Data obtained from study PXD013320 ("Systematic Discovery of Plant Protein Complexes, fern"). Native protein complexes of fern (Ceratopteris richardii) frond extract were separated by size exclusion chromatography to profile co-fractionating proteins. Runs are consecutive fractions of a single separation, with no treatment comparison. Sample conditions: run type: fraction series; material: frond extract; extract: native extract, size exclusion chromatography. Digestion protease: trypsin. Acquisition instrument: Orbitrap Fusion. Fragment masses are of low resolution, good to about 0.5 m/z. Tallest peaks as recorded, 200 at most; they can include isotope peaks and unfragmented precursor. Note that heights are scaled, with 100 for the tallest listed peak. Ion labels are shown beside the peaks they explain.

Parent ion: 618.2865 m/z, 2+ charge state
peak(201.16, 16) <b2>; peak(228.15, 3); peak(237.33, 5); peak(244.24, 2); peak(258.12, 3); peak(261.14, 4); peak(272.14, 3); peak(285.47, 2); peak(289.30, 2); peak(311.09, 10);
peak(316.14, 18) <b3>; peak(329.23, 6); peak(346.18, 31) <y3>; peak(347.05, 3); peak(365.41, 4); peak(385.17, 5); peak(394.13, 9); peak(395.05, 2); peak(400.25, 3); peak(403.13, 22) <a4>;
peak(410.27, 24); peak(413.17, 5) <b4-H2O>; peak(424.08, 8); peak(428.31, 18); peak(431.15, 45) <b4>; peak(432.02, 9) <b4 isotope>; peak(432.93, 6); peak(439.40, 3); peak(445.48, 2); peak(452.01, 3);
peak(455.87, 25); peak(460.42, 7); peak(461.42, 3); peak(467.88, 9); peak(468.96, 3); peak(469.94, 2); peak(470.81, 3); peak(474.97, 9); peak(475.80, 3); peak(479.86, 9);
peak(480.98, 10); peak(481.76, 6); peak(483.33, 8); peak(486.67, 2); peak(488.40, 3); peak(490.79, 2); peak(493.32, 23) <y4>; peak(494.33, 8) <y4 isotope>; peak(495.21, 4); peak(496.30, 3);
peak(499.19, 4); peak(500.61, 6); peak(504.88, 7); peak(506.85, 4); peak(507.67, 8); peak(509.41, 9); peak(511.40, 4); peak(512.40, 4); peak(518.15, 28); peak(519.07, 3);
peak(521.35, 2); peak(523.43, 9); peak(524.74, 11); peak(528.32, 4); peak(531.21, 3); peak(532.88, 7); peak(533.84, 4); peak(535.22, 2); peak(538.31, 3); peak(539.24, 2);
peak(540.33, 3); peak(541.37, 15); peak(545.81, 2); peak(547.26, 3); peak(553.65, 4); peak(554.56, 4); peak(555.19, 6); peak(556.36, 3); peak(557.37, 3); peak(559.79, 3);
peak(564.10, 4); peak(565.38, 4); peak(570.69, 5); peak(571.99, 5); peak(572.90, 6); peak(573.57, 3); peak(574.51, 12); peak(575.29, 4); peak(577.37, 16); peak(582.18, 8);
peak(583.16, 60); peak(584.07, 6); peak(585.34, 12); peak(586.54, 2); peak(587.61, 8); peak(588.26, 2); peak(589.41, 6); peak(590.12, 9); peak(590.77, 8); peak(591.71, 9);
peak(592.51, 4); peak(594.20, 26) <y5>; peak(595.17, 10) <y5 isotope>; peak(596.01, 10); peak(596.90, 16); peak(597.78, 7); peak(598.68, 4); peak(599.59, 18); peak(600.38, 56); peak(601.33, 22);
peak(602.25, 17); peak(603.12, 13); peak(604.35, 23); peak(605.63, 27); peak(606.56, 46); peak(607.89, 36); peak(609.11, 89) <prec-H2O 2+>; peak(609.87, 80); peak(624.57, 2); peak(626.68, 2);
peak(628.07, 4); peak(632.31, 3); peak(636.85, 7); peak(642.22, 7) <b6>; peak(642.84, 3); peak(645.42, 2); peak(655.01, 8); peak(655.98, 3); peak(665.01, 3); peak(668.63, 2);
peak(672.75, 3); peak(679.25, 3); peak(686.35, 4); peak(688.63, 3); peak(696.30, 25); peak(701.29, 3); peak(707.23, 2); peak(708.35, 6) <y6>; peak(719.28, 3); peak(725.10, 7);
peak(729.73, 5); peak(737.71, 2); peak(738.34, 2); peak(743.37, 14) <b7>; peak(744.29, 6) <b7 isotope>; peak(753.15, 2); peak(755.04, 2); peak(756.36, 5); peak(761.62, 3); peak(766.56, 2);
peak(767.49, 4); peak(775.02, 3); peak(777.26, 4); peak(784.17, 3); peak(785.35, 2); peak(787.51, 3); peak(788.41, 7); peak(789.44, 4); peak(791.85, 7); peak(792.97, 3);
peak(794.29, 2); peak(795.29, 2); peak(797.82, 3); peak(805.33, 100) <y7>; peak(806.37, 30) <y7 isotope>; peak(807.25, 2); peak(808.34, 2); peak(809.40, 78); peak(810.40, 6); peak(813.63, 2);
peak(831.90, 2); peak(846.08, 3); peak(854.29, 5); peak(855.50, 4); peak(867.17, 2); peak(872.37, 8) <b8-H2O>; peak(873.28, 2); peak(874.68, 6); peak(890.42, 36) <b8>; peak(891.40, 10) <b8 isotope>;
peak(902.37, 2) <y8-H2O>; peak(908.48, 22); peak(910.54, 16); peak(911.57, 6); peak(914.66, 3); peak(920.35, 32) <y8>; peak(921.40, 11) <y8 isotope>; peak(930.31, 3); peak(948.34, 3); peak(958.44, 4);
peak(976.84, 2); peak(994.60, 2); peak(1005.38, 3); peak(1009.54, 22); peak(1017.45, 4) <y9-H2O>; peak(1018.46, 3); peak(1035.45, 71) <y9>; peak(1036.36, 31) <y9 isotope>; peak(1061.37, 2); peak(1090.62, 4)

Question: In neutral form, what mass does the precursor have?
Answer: Computed: 1234.558 Da. Method: (m/z − 1.00728) × 2.

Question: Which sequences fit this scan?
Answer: SLDDPNTFGNR - 99%

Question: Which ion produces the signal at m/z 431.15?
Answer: At m/z 431.15: b4, corresponding to the first 4 residues (SLDD), charge 1+.

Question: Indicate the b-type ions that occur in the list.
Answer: b2, b3, b4, b6, b7 and b8.